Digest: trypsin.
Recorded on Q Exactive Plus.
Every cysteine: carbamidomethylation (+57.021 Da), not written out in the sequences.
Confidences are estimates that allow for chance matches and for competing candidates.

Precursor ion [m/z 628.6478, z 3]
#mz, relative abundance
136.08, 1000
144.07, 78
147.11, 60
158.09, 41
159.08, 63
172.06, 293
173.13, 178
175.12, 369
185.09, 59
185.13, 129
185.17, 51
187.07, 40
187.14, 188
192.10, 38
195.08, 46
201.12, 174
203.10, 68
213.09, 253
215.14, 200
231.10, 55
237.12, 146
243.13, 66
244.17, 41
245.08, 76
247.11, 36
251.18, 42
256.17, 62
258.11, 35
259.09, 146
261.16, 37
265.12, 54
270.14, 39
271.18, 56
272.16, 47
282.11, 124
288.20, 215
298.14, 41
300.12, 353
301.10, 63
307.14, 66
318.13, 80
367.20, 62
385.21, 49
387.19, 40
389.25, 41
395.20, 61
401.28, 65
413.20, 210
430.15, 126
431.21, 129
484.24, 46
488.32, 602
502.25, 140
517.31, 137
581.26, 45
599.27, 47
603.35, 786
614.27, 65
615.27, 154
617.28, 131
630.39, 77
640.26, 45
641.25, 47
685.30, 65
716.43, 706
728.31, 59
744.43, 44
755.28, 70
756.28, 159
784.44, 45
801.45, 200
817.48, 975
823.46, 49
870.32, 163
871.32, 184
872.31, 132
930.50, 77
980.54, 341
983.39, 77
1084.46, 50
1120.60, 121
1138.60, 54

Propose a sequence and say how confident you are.
(ac)-TSSIADEGTYTLDSILR
ID confidence: good, 90%

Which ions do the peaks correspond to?
136.08 (imm Y), 144.07 (b1), 158.09 (y1-NH3), 159.08 (internal GT), 173.13 (internal SI-CO), 175.12 (y1), 185.13 (internal IA), 187.07 (internal AD), 187.14 (internal TL-CO), 201.12 (internal SI), 203.10 (a2), 213.09 (b2-H2O), 215.14 (internal TL), 231.10 (b2), 237.12 (internal TY-CO), 245.08 (internal DE), 247.11 (internal TY-H2O), 265.12 (internal TY), 271.18 (y2-NH3), 272.16 (internal SIA), 288.20 (y2), 300.12 (b3-H2O), 318.13 (b3), 387.19 (internal SIAD), 401.28 (y3), 413.20 (b4-H2O), 431.21 (b4), 484.24 (b5-H2O), 488.32 (y4), 502.25 (b5), 599.27 (b6-H2O), 603.35 (y5), 617.28 (b6), 716.43 (y6), 728.31 (b7-H2O), 817.48 (y7), 980.54 (y8), 1120.60 (y10-H2O), 1138.60 (y10)

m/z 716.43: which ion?
The peak at m/z 716.43 is assigned to y6, which represents the last 6 residues (LDSILR), charge 1+.

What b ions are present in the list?
b1, b2, b3, b4, b5 and b6.